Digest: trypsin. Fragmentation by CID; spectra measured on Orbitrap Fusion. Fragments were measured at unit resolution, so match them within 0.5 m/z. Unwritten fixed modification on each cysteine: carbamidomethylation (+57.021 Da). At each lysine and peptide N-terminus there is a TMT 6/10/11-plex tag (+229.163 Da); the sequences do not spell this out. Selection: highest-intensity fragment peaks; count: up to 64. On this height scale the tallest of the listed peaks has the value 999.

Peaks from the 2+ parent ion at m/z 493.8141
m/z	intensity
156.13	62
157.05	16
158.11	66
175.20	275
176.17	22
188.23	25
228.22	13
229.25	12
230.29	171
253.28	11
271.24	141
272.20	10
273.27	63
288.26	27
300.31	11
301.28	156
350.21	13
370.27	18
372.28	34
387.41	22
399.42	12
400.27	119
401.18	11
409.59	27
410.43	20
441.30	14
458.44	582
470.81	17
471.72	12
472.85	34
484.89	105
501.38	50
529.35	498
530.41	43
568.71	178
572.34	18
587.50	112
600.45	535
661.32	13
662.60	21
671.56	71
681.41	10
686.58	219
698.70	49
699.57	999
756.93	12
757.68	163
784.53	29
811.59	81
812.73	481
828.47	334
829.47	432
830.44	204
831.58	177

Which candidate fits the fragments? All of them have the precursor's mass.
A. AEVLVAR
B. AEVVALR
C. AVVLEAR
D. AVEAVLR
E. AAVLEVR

Chosen: D (AVEAVLR).

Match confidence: 99%
What each peak is:
mz,ion
158.11,y1-NH3
175.20,y1
271.24,y2-NH3
273.27,a1
288.26,y2
301.28,b1
372.28,a2
387.41,y3
400.27,b2
401.18,b2 M+1
458.44,y4
484.89,precursor-H2O 2+
501.38,a3
529.35,b3
530.41,b3 M+1
587.50,y5
600.45,b4
671.56,a5
686.58,y6
699.57,b5
784.53,a6
812.73,b6